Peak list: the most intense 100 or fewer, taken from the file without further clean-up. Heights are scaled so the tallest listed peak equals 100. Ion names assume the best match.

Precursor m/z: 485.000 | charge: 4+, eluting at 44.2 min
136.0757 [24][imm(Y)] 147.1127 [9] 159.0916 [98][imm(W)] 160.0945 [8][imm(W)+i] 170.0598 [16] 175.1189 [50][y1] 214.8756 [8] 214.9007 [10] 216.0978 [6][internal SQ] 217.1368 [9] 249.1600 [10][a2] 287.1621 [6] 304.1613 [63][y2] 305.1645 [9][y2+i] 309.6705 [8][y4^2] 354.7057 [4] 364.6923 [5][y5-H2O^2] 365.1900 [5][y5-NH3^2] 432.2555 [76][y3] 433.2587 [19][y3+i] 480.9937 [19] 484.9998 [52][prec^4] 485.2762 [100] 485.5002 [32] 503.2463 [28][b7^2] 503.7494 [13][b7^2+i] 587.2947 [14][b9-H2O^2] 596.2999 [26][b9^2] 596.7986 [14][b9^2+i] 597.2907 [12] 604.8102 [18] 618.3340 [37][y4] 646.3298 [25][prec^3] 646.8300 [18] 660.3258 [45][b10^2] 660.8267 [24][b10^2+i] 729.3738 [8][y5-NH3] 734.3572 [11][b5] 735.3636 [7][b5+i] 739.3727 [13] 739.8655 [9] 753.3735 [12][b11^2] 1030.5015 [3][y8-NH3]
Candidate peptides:
- LYRWDRDVSQWKER, 99%
Modifications: none
Elemental formula: C87H129N27O24
Monoisotopic mass: 1935.9704 Da
Bonds covered: 7 of 13
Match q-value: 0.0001
Species: Mus musculus
Neutral mass: 1935.971 Da
Order not shown by the fragments: L1-D5, R6-D7, V8-S9

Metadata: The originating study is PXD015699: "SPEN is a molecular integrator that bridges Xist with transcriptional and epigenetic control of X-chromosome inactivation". Sample source (organism): Mus musculus. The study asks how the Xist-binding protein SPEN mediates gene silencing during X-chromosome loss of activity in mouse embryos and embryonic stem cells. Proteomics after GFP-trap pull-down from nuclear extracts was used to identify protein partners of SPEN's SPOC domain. Enzyme used for proteolysis: trypsin. Recorded with HCD fragmentation (instrument: Q Exactive HF-X).